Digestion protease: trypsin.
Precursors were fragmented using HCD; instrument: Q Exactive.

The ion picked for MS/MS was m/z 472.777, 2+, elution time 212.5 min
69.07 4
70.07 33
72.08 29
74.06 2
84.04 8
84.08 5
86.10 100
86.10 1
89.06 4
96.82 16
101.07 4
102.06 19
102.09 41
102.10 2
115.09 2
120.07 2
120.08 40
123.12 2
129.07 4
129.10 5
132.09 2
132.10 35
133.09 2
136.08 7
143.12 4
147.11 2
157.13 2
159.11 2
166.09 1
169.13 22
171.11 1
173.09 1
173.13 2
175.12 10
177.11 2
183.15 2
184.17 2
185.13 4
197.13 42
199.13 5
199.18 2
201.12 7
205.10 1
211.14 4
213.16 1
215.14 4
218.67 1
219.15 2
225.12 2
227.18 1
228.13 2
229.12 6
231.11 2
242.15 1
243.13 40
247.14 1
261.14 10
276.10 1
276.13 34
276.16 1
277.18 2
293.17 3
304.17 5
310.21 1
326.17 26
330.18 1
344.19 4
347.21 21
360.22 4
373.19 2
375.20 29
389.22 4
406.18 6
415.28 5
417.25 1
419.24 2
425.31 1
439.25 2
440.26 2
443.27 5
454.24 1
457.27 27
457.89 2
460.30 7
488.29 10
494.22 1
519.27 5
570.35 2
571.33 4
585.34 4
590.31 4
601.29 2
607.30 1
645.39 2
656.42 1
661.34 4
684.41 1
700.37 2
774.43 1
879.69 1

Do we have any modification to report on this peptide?
No modification to report.

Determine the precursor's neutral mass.
Using (m/z − 1.00728) × 2, the mass is 943.539 Da.

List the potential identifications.
AGFVIPVEI
P(correct): 99%

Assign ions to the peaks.
132.10: y1+
261.14: y2+
457.27: y4+
570.35: y5+
129.07: b2+
276.13: b3+
375.20: b4+
488.29: b5+
585.34: b6+
684.41: b7+
243.13: y2-H2O+
439.25: y4-H2O+
101.07: a2+
347.21: a4+
460.30: a5+
656.42: a7+
169.13: internal PV-CO
183.15: internal IP-CO
197.13: internal PV
201.12: internal VE-CO
205.10: internal GF
211.14: internal IP
213.16: internal VI
219.15: internal FV-CO
229.12: internal VE
247.14: internal FV
304.17: internal GFV
310.21: internal VIP
326.17: internal PVE
417.25: internal GFVI
70.07: imm(P)
72.08: imm(V)
84.04: imm(E-H2O)
86.10: imm(L/I)
102.06: imm(E)
120.08: imm(F)

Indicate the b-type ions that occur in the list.
b2, b3, b4, b5, b6 and b7.